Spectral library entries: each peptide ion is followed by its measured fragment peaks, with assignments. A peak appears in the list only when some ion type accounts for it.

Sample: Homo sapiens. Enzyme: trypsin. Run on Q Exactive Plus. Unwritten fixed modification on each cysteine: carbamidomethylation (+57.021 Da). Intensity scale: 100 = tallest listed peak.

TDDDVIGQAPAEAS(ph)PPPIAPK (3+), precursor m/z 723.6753
129.1016, 12 = y1-H2O / 141.1017, 18 = AP-CO internal / 147.1123, 11 = y1 / 169.0961, 30 = AP internal / 186.0862, 14 = GQ internal /
217.0811, 9 = b2 / 226.1545, 9 = y2-H2O / 244.1656, 62 = y2 / 315.2013, 35 = y3 / 332.1098, 14 = b3 /
360.2256, 16 = y7(2+) / 429.1207, 17 = b4-H2O / 430.2518, 13 = y9-H3PO4(2+) / 447.1343, 53 = b4 / 476.2843, 15 = PPPIA internal /
518.2103, 15 = a5 / 525.3409, 12 = y5 / 546.2031, 34 = b5 / 578.8228, 72 = y12-H3PO4(2+) / 614.3392, 14 = y13-H3PO4(2+) /
622.3903, 42 = y6 / 719.4423, 100 = y7 / 859.4957, 50 = y9-H3PO4 / 1156.6377, 41 = y12-H3PO4
Posterior probability: 99%